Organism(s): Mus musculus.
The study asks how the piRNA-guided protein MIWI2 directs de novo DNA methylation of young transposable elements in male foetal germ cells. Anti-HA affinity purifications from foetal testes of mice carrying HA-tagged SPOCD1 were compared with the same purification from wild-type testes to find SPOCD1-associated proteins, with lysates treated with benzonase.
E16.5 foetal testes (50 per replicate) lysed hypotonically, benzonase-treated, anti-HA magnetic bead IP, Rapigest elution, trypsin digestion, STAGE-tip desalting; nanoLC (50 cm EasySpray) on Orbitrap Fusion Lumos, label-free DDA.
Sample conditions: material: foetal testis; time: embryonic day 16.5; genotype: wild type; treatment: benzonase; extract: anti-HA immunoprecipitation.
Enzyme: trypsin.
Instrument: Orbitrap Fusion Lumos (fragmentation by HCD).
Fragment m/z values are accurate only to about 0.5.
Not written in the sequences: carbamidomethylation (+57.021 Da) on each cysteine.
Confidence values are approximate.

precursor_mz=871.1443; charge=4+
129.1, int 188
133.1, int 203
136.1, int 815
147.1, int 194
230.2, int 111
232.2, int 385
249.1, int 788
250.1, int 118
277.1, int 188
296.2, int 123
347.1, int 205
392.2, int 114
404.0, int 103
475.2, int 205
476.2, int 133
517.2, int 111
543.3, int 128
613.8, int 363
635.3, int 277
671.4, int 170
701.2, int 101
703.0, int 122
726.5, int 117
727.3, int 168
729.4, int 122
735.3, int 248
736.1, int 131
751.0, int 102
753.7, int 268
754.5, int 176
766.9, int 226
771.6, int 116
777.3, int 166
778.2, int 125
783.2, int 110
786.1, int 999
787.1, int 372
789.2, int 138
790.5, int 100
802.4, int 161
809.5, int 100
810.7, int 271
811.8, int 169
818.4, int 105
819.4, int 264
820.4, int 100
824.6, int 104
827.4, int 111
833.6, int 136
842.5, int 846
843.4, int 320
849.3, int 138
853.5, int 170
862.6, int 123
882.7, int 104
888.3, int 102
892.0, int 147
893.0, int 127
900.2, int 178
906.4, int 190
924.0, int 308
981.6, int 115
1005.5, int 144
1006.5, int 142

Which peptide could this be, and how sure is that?
YLDGEKLSVLCQDNYLTQDSEEM[Oxidation]VCKDGR
Confidence in the match: 99%

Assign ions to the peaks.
{"786.1": "y13++", "842.5": "y14++", "136.1": "immonium Y", "249.1": "a2+", "232.2": "y2+", "613.8": "y10++", "924.0": "y15++", "635.3": "y5+", "819.4": "b7+", "735.3": "y12++ or y18+++", "347.1": "y3+", "475.2": "y4+", "906.4": "b8+", "277.1": "b2+", "900.2": "b15++", "671.4": "y11++", "802.4": "b7-NH3+", "1005.5": "b9+", "392.2": "b3+", "818.4": "b14++", "809.5": "b14-H2O++", "820.4": "b7+ isotope"}

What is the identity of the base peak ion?
The peak at m/z 786.1 is the ion y13++, which here means the last 13 residues (TQDSEEMVCKDGR), charge 2+.

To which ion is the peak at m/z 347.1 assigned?
m/z 347.1 is y3+: the last 3 residues (DGR), charge 1+.